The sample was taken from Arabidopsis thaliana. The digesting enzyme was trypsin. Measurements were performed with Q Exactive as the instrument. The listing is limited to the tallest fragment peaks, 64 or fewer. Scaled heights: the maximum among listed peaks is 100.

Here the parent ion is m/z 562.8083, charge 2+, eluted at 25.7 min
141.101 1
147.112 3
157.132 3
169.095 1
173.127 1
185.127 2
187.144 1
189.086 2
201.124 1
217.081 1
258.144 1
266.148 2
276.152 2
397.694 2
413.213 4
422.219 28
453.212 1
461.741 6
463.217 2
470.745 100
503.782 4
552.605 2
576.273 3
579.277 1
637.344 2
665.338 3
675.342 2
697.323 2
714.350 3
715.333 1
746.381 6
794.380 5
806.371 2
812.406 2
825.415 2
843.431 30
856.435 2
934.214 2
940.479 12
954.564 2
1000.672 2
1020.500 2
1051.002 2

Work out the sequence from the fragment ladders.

The precursor at m/z 562.8083 with charge 2+ has a neutral mass of 1123.602 Da.

Here is the y series, read from the C-terminus and starting from water plus a proton (19.018):
y1 147.112: +128.094 = K
y2 276.152: +129.040 = E
y3 413.213: +137.061 = H
y4 576.273: +163.060 = Y
y5 675.342: +99.069 = V
y6 746.381: +71.039 = A
y7 843.431: +97.050 = P
y8 940.479: +97.048 = P
MH+ - last y ion: 184.13 = a gap consistent with A + L/I

From these steps alone: [184.13]PPAVYHEK.

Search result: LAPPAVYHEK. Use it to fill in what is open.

184.13 = LA (calculated 184.121)
The whole peptide comes to 1123.603 Da, against 1123.602 measured.

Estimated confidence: 99%
Peak annotations:
m/z 141.101: internal AP-CO
m/z 147.112: y1
m/z 157.132: a2
m/z 169.095: internal AP
m/z 185.127: b2
m/z 258.144: y2-H2O
m/z 266.148: internal APP
m/z 276.152: y2
m/z 413.213: y3
m/z 422.219: y7 2+
m/z 461.741: y8-H2O 2+
m/z 470.745: y8 2+
m/z 576.273: y4
m/z 665.338: internal PPAVYH
m/z 675.342: y5
m/z 697.323: internal PAVYHE
m/z 746.381: y6
m/z 825.415: y7-H2O
m/z 843.431: y7
m/z 940.479: y8